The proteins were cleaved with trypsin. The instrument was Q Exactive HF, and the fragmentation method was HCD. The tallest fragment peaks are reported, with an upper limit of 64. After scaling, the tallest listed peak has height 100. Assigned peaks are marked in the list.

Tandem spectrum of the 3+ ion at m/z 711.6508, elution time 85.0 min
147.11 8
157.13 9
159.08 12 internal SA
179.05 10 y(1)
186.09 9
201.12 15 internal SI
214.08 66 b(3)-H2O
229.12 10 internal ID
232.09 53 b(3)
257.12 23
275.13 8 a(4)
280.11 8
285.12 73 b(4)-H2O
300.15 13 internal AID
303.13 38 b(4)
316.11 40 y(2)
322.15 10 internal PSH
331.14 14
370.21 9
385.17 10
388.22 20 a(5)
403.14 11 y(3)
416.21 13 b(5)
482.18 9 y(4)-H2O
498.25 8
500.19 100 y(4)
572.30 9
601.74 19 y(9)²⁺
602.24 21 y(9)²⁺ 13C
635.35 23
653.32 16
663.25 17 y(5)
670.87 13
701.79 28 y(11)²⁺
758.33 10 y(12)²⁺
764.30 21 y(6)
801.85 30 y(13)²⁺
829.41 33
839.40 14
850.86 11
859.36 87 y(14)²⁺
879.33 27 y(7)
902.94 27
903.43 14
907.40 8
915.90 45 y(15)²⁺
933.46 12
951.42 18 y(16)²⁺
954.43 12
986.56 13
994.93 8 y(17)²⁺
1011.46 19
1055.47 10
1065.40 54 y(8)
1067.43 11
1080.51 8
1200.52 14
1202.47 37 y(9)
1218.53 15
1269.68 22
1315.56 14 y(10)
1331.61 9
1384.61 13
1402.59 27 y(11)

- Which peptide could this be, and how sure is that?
  SGSAIDSISLHWDTYPSHC(cam), probability 0.99